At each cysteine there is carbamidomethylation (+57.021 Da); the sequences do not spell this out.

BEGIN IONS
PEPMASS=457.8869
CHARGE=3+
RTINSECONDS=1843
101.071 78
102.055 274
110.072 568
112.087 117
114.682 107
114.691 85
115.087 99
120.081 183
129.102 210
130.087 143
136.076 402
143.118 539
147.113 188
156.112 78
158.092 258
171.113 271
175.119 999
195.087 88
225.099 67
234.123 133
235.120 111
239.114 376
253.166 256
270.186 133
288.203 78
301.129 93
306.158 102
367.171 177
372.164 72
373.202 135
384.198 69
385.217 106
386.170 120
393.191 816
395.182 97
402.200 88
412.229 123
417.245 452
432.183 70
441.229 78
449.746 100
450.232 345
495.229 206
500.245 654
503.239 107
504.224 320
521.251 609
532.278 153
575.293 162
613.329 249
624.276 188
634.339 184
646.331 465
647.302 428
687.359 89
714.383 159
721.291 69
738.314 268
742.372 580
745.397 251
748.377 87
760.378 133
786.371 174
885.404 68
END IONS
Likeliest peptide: THQQENLQSMR (99%)
Mods: none
Molecular formula: C54H90N20O20S
Calculated monoisotopic mass: 1370.6361 Da
Precursor mass error: +2.0 ppm
Explained intensity: 40%
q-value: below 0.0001
Residues the ladder does not order: T1-H2
Identified fragments: {"175.119": "y1", "306.158": "y2", "393.191": "y3", "521.251": "y4", "634.339": "y5", "748.377": "y6", "503.239": "y8 2+", "239.114": "b2", "367.171": "b3", "495.229": "b4", "624.276": "b5", "738.314": "b6", "158.092": "y1-NH3", "504.224": "y4-NH3", "721.291": "b6-NH3", "101.071": "Imm-Q", "102.055": "Imm-E", "110.072": "Imm-H", "112.087": "Imm-R-NH3"}
Probable co-eluting peptide: GLVAYHQK/2 at m/z 458.26, with y1 147.113, b2 171.113, y3 412.229, y4 575.293, y5 646.331, y6 745.397

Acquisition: Proteolysis was carried out with trypsin. The experiment used HCD for fragmentation.